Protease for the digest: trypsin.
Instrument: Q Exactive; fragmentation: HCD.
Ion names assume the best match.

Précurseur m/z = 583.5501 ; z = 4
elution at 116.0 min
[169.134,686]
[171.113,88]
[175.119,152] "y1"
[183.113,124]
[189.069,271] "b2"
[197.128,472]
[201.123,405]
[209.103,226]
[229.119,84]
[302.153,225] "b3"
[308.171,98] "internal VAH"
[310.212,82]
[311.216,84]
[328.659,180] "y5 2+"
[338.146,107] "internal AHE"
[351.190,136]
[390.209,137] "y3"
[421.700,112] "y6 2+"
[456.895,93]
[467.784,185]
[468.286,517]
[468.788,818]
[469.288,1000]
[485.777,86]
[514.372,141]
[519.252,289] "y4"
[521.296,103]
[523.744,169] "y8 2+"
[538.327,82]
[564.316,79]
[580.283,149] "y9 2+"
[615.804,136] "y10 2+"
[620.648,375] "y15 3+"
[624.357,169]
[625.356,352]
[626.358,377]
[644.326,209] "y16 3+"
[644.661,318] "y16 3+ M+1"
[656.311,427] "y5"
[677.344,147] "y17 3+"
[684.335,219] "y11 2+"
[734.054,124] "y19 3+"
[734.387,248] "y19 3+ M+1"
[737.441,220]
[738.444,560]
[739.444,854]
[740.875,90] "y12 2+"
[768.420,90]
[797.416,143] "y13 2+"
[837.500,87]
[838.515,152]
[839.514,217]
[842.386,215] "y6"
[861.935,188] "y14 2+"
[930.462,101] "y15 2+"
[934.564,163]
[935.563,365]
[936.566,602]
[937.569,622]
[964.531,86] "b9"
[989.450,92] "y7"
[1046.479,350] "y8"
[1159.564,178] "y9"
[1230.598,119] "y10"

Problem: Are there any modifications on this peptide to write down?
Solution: No, none to report.

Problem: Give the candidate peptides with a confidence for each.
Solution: MGIVAHEILHALGFWHEQSR (99%)

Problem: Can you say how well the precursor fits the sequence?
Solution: Computed m/z 583.5508, giving -1.3 ppm error.

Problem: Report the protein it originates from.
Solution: Metalloendopeptidase (NEMVEDRAFT_v1g7293, A7T4M8), residues 23 to 42.

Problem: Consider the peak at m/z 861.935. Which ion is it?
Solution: The m/z 861.935 peak is y14 2+, meaning the last 14 residues (EILHALGFWHEQSR), charge 2+.

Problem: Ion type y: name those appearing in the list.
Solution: y1, y3, y4, y5, y6, y7, y8, y9, y10, y11, y12, y13, y14, y15, y16, y17 and y19.